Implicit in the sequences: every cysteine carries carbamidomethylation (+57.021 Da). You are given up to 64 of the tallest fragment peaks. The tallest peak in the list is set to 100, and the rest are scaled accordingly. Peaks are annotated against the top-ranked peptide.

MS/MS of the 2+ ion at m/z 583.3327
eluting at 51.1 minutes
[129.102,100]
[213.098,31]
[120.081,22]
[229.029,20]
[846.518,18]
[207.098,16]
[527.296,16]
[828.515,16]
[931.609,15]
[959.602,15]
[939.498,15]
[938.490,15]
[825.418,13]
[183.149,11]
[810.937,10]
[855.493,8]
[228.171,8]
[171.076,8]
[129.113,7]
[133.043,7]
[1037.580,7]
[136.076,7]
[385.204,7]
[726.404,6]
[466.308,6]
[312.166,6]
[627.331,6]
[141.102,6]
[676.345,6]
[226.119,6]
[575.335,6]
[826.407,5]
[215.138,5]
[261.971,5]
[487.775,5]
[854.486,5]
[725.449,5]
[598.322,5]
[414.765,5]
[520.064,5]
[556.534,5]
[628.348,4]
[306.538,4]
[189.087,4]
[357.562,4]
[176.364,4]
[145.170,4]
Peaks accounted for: 213.10 [y2 +HG], 312.17 [y3 +V], 825.42 [y8], 938.49 [y9 +L], 1037.58 [y10 +V], 228.17 [b2 +KV], 725.45 [b7], 854.49 [b8 +E], 939.50 [y9 M+1]
Proposed sequence: KVLGDVIEVHG - very high, 99%
Modified residues: none
Molecular formula: C52H88N14O16
Error: +0.5 ppm
Explained intensity: 20%

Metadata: Source species: Homo sapiens. The sample: material: frontal cortex; clinical group: Alzheimer's disease. Proteolytic enzyme: Lys-N. For these measurements the instrument was Orbitrap Eclipse and fragmentation was done by HCD.